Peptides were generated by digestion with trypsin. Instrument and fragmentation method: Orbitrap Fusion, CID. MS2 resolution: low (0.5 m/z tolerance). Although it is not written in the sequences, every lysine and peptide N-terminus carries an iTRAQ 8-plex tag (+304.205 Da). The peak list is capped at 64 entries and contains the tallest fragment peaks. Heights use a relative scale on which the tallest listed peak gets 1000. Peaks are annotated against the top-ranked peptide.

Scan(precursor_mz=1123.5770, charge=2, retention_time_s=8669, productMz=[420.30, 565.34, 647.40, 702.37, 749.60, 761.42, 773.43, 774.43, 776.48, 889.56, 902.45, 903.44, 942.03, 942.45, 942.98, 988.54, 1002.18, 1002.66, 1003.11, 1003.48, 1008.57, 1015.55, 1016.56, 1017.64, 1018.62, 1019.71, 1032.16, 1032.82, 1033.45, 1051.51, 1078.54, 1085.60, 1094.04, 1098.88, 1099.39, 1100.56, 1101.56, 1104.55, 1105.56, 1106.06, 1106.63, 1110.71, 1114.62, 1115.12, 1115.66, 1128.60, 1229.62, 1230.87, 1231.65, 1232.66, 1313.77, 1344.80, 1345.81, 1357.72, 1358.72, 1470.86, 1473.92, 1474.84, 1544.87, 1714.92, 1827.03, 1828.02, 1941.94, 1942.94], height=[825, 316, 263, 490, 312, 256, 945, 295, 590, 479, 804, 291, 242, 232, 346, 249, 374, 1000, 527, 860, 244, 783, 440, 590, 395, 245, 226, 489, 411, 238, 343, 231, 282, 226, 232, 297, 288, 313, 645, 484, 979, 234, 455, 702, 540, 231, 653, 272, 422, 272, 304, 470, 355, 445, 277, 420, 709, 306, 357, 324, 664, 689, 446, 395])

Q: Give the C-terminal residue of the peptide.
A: Arginine, symbol R.

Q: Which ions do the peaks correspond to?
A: 565.34 y4+; 702.37 y5+ +H; 773.43 y6+ +A; 902.45 y7+ +E; 1015.55 y8+ +I; 1128.60 y9+ +L; 1229.62 y10+ +T; 1357.72 y11+ +Q; 1470.86 y12+ +L; 1827.03 y15+ +LNE; 420.30 b1+ +D; 647.40 b3+ +LN; 776.48 b4+ +E; 889.56 b5+ +L; 1017.64 b6+ +Q; 1231.65 b8+ +TL; 1344.80 b9+ +I; 1473.92 b10+ +E; 1544.87 b11+ +A; 1110.71 y9-H2O+; 1100.56 b7-H2O+; 1114.62 parent-H2O++; 774.43 y6+ isotope; 903.44 y7+ isotope; 1016.56 y8+ isotope; 1018.62 b6+ isotope; 1232.66 b8+ isotope; 1345.81 b9+ isotope; 1358.72 y11+ isotope; 1474.84 b10+ isotope; 1828.02 y15+ isotope

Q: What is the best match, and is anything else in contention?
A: DLNELQTLIEAHFENR
Chance of being right: 99%

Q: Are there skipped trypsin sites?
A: No site was missed.

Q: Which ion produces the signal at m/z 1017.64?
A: For m/z 1017.64, the assignment is b6+: the first 6 residues (DLNELQ), charge 1+.